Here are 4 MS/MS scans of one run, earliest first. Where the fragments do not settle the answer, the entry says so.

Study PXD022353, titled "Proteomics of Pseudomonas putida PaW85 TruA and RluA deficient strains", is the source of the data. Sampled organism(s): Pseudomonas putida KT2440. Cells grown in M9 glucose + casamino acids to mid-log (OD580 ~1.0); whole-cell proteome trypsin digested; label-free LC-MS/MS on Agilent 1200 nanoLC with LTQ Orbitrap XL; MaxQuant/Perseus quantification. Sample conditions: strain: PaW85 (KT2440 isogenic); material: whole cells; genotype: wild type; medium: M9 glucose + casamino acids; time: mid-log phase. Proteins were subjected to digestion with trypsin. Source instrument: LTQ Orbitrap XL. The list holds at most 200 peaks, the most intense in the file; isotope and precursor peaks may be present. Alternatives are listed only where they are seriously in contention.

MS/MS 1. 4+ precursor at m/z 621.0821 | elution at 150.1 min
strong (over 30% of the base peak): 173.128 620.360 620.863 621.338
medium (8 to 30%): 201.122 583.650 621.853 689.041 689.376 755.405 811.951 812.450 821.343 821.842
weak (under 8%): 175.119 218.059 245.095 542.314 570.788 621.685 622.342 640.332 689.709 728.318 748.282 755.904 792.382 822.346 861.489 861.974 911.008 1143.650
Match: SLDTPM(ox)VVLGTAHPVKFPEAVEK
P(correct): 0.90
Mods: oxidation on M6
Elemental formula: C112H181N27O34S
Theoretical neutral mass: 2480.2985 Da
Matched intensity: 33%
Fragment matches:
- 1143.650: y10
- 755.405: y14^2
- 811.951: y15^2
- 861.489: y16^2
- 911.008: y17^2
- 689.041: y19^3
- 201.122: b2
- 173.128: a2
- 245.095: int PM(ox)
- 689.376: y19^3 isotope
- 689.709: y19^3 2nd isotope
- 755.904: y14^2 isotope
- 812.450: y15^2 isotope

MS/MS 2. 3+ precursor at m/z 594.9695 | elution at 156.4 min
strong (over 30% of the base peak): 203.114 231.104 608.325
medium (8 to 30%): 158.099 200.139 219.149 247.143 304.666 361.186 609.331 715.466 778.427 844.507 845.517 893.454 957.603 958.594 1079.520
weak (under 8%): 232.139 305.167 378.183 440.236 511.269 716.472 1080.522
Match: MVFVNLGEDGLPAAHGR
P(correct): 0.99
Mods: none
Elemental formula: C78H123N23O23S
Theoretical neutral mass: 1781.8883 Da
Matched intensity: 43%
Fragment matches:
- 232.139: y2
- 440.236: y4
- 511.269: y5
- 608.325: y6
- 304.666: y6^2
- 778.427: y8
- 893.454: y9
- 1079.520: y11
- 378.183: b3
- 361.186: int FVN
- 305.167: y6^2 isotope
- 609.331: y6 isotope
- 1080.522: y11 isotope

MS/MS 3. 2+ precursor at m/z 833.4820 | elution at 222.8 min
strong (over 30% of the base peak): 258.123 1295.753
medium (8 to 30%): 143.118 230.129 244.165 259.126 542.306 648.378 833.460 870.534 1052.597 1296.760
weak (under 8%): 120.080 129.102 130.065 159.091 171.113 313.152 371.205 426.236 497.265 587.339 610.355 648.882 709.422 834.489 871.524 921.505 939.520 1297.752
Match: WAIPSQIALVTEIPK
P(correct): 0.45
Close rivals: WAIPSQIAIVTEIPK, probability 0.45
I/L variants: identical fragment masses.
Fragment matches (first sequence):
- 244.165: y2
- 587.339: y5
- 870.534: y8
- 1295.753: y12
- 648.378: y12^2
- 258.123: b2
- 371.205: b3
- 129.102: y1-18
- 230.129: a2
- 313.152: int PSQ
- 426.236: int IPSQ
- 610.355: int PSQIAL
- 159.091: W immonium
- 259.126: b2 isotope
- 648.882: y12^2 isotope
- 1296.760: y12 isotope

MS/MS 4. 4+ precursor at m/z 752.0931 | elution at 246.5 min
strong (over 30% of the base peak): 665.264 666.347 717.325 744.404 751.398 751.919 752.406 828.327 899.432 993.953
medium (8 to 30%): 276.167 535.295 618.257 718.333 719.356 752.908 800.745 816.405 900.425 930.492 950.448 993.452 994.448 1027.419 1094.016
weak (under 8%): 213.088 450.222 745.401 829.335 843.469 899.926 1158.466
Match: NHAVLMPDADLDNAVSALMGAAYGSC(cam)GER
P(correct): 0.60
Fragment matches:
- 665.264: y6
- 828.327: y7
- 1027.419: y10
- 1158.466: y11
- 535.295: b5
- 829.335: y7 isotope